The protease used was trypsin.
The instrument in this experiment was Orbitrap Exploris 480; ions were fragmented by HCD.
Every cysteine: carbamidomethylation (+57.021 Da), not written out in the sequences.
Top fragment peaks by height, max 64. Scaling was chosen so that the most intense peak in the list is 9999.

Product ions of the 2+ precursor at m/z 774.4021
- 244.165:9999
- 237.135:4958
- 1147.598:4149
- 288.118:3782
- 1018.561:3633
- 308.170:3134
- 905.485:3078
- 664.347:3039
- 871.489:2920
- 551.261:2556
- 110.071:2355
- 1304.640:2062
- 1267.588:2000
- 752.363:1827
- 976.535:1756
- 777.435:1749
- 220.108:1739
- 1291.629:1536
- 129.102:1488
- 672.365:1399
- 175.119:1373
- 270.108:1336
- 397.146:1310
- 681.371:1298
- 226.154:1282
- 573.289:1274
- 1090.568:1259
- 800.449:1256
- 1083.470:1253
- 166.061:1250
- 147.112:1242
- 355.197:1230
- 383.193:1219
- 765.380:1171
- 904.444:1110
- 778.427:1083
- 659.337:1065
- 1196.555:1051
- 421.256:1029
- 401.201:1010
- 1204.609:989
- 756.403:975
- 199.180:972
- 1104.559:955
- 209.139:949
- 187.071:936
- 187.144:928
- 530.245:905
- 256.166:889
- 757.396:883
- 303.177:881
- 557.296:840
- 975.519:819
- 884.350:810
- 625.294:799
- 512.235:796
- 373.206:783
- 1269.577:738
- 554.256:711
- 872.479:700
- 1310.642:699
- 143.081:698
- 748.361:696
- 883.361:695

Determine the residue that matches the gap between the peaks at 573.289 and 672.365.
Peak-to-peak difference 99.076; matches valine (V), residue mass 99.068.

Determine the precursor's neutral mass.
(m/z − 1.00728) × 2 = 1546.790 Da.

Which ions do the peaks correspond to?
129.102 y1-H2O | 147.112 y1 | 187.071 b2 | 226.154 y2-H2O | 244.165 y2 | 270.108 b3-H2O | 288.118 b3 | 355.197 y3-H2O | 373.206 y3 | 383.193 b4-H2O | 401.201 b4 | 512.235 b5-H2O | 530.245 b5 | 573.289 y5 | 672.365 y6 | 681.371 y12^2 | 748.361 b7 | 800.449 y7 | 871.489 y8 | 975.519 b9 | 1018.561 y9 | 1104.559 b10 | 1147.598 y10 | 1304.640 b12

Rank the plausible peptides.
ADTIEFAKVEAEPK
Reliability: 0.99
Another precursor seems to contribute: AALSNNAQIITM[Oxidation]GAR, 2+, precursor 773.90. Ions: 143.081 b2 | 175.119 y1 | 256.166 b3 | 303.177 y3 | 551.261 y5 | 664.347 y6 | 905.485 y8 | 1090.568 y10 | 1204.609 y11